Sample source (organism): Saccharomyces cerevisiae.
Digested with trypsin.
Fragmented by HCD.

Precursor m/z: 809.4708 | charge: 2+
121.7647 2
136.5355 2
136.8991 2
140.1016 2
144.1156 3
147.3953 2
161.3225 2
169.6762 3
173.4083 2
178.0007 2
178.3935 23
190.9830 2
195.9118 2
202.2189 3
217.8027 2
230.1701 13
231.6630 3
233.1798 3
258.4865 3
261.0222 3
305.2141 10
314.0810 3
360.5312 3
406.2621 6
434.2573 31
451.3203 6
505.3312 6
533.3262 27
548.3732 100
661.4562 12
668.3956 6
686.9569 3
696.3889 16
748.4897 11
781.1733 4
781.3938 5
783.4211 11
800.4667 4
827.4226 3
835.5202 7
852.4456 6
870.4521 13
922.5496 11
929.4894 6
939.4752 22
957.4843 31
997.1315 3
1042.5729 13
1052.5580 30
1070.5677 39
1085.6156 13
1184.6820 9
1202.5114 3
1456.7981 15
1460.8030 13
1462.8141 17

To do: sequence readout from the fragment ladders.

The precursor m/z of 809.4708 at charge 2+ translates to a neutral mass of 1616.927 Da.

Stepping through the y ions from the C-terminus, beginning from water plus a proton (19.018):
y1 451.3203: +432.3025 = K(+304.21)
y2 548.3732: +97.0529 = P
y3 661.4562: +113.0830 = L/I
y4 748.4897: +87.0335 = S
y5 835.5202: +87.0305 = S
y6 922.5496: +87.0294 = S
y7 1085.6156: +163.0660 = Y
y8 1184.6820: +99.0664 = V
Step from the final y ion to the whole peptide (MH+): 433.25 = E with the terminal +304.21

b series read N-terminus first; origin at a proton (1.007):
b1 434.2573: +433.2500 = E with the terminal +304.21
b2 533.3262: +99.0689 = V
b3 696.3889: +163.0627 = Y
b4 783.4211: +87.0322 = S
b5 870.4521: +87.0310 = S
b6 957.4843: +87.0322 = S
b7 1070.5677: +113.0834 = L/I
From the last b ion to the whole peptide (MH+, less water): 529.36 = a gap consistent with K(+304.21) + P

Record: peptide [TMTpro]-EVYSSSLPK[TMTpro], matched; mass 1616.927 Da, calculated. Note that the steps do not separate L from I.

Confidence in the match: very strong, 99%
Ions assigned: 305.2141 whole tag, 406.2621 a1, 434.2573 b1, 451.3203 y1, 505.3312 a2, 533.3262 b2, 548.3732 y2, 661.4562 y3, 668.3956 a3, 696.3889 b3, 748.4897 y4, 783.4211 b4, 800.4667 p-H2O(2+), 835.5202 y5, 852.4456 b5-H2O, 870.4521 b5, 922.5496 y6, 929.4894 a6, 939.4752 b6-H2O, 957.4843 b6, 1042.5729 a7, 1052.5580 b7-H2O, 1070.5677 b7, 1085.6156 y7, 1184.6820 y8